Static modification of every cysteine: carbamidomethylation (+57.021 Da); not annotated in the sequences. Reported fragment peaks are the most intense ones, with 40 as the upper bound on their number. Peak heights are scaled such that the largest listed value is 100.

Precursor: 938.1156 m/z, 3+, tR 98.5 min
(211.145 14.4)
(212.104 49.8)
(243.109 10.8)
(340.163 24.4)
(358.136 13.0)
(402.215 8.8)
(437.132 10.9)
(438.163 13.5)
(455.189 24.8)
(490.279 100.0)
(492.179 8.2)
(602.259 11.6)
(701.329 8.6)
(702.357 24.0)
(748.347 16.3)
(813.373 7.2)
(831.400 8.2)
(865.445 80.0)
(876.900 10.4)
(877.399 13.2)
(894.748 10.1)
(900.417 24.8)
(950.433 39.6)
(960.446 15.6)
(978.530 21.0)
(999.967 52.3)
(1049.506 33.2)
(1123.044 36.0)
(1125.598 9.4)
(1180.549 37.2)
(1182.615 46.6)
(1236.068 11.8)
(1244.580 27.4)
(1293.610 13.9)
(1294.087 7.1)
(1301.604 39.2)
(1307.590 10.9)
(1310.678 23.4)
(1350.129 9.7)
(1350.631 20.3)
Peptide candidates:
1. IPNQDFVVFQEYRTDEEPDAPFR, 0.99
Modified residues: none; Chemical formula: C127H182N32O41; Theoretical neutral mass: 2811.3140 Da; Precursor error: +3.9 ppm; Matched intensity: 72%; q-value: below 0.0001; Protein match: Transferrin (692564, O97158); Residues: 85-107; Precursor neutral mass: 2811.325 Da
Assigned peaks:
(211.145 14.4) [b2]
(212.104 49.8) [internal-PN]
(243.109 10.8) [internal-NQ]
(340.163 24.4) [internal-PNQ]
(358.136 13.0) [internal-NQD]
(402.215 8.8) [y3-NH3]
(437.132 10.9) [unassigned]
(438.163 13.5) [unassigned]
(455.189 24.8) [internal-PNQD]
(490.279 100.0) [y4]
(492.179 8.2) [unassigned]
(602.259 11.6) [internal-PNQDF]
(701.329 8.6) [internal-PNQDFV]
(702.357 24.0) [y6]
(748.347 16.3) [y12++]
(813.373 7.2) [unassigned]
(831.400 8.2) [y7]
(865.445 80.0) [unassigned]
(876.900 10.4) [y14++]
(877.399 13.2) [y14++ isotope]
(894.748 10.1) [unassigned]
(900.417 24.8) [y22+++]
(950.433 39.6) [y15++]
(960.446 15.6) [y8]
(978.530 21.0) [unassigned]
(999.967 52.3) [y16++]
(1049.506 33.2) [y17++]
(1123.044 36.0) [y18++]
(1125.598 9.4) [unassigned]
(1180.549 37.2) [y19++]
(1182.615 46.6) [unassigned]
(1236.068 11.8) [y20-NH3++]
(1244.580 27.4) [y20++]
(1293.610 13.9) [unassigned]
(1294.087 7.1) [unassigned]
(1301.604 39.2) [y21++]
(1307.590 10.9) [unassigned]
(1310.678 23.4) [unassigned]
(1350.129 9.7) [y22++]
(1350.631 20.3) [y22++ isotope]

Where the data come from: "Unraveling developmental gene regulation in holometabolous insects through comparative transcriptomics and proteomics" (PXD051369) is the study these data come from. The sample originates from Bombyx mori. Experimental condition: material: whole animal; time: pupa, day 3 post-pupation; stage: pupa. For digestion, trypsin was used. Spectra were recorded on Orbitrap Exploris 480 using HCD fragmentation.